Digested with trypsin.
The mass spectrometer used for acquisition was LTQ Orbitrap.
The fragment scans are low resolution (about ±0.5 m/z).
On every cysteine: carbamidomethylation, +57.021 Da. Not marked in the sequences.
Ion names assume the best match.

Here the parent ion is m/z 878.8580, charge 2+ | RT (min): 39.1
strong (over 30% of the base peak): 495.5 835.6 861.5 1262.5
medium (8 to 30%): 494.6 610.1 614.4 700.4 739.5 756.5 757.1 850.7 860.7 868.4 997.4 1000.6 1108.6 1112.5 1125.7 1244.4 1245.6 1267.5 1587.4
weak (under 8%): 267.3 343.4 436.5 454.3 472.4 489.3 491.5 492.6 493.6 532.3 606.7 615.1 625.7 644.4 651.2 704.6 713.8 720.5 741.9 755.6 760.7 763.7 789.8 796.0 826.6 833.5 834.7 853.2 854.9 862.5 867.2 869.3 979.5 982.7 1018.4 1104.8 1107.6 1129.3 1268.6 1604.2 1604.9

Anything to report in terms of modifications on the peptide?
Yes, modified as follows: a heavy SILAC label on K14.

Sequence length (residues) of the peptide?
Residue count: 14.

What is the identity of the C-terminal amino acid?
K (lysine).

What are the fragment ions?
y2+ +NK[Label:13C(6)] 267.3; y4+ +PM 495.5; y5+ +D 610.1; y6+ +E 739.5; y7+ +E 868.4; y8+ +E 997.4; y9+ +Q 1125.7; y11++ +NC 700.4; y12++ +L 757.1; b4+ 472.4; b8+ 1018.4; b10+ +ED 1262.5; y8-H2O+ 979.5; y9-H2O+ 1107.6; y9-NH3+ 1108.6; y10-H2O+ 1267.5; b4-H2O+ 454.3; b5-H2O+ 614.4; b5-NH3+ 615.1; b9-H2O+ 1129.3; b10-H2O+ 1244.4; b10-NH3+ 1245.6; b13-NH3+ 1587.4; y7+ isotope 869.3

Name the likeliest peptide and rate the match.
EDLNCQEEEDPMNK[Label:13C(6)] (confident, 99%)

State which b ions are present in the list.
b4, b8 and b10.